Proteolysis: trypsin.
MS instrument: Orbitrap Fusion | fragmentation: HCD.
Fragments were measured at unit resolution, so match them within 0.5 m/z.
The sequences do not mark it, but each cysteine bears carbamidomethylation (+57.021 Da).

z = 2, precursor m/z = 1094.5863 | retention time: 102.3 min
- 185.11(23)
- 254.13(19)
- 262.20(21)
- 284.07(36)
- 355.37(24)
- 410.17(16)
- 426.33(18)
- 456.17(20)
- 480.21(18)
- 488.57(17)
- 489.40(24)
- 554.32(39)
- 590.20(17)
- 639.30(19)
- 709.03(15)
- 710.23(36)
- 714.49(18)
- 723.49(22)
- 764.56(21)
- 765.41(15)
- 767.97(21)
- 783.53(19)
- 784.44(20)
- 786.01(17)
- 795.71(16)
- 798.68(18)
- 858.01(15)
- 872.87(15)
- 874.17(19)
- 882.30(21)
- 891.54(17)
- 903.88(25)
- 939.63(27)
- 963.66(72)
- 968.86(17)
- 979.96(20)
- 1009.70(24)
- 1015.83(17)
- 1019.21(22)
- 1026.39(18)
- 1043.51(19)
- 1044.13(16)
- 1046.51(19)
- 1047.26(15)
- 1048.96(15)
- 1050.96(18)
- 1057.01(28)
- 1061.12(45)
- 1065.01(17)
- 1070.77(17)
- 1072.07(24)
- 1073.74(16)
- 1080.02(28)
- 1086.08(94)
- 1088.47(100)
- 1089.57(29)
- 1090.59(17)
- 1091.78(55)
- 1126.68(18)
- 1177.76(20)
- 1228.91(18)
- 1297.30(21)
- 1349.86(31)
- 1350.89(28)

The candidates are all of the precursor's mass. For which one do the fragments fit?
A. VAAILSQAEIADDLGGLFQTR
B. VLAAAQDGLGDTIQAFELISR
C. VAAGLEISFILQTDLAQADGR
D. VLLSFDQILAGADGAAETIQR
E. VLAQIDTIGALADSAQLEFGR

B; VLAAAQDGLGDTIQAFELISR. Ion types: b and y; matched: 4 for A, 11 for B, 2 for C, 2 for D and 2 for E.

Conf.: 0.99
Labelled peaks:
963.66	y8
554.32	b6
1349.86	y12
1350.89	y12 iso1
355.37	b4
764.56	y6
882.30	y16^2
262.20	y2
1177.76	y10
426.33	b5
488.57	y4